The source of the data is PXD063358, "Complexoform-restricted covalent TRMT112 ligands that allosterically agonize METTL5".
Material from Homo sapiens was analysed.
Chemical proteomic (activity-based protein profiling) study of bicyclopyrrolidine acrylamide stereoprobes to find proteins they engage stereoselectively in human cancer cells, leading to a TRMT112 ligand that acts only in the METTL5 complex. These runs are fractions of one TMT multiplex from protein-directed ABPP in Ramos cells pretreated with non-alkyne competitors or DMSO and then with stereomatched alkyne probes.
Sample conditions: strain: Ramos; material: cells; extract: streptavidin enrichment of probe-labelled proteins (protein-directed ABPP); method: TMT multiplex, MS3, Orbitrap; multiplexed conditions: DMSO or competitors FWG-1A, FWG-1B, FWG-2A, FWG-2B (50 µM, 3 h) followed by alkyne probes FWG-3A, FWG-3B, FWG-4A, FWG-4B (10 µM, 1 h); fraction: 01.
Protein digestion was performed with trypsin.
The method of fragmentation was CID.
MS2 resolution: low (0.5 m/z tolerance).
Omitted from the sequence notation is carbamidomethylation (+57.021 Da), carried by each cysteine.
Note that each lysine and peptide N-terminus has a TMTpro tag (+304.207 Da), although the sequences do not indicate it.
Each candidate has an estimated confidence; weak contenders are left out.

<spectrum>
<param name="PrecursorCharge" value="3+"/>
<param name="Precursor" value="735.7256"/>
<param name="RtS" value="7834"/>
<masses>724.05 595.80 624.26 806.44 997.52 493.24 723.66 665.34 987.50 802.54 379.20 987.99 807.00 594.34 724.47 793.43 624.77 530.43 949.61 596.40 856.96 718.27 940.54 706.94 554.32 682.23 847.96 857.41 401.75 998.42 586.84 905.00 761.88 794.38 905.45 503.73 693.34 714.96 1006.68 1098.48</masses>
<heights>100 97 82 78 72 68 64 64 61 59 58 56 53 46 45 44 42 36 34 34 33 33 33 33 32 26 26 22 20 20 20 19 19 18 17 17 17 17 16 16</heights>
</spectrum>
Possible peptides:
  ALLEAFGTTGFQATNFGR | near certain
Formula: C94[13C]7H154N24[15N]2O29; Calculated monoisotopic mass: 2204.1551 Da; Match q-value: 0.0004; Protein: Deoxyhypusine synthase (DHPS, P49366); Location: 44-61; Protein's organism: Homo sapiens; Observed mass: 2204.155 Da; Residues whose order the peaks leave open: A1-A5, G17-R18
Explained peaks: 379.20 is y3; 493.24 is y4; 594.34 is y5; 665.34 is y6; 793.43 is y7; 940.54 is y8; 997.52 is y9; 1098.48 is y10; 401.75 is b5(2+); 949.61 is b6; 1006.68 is b7; 706.94 is b11(2+); 806.44 is b13(2+); 856.96 is b14(2+); 987.50 is b16(2+); 693.34 is y13-H2O(2+); 761.88 is b12-H2O(2+); 847.96 is b14-H2O(2+); 905.00 is b15-H2O(2+); 802.54 is b5 or y15(2+); 794.38 is y7 M+1; 998.42 is y9 M+1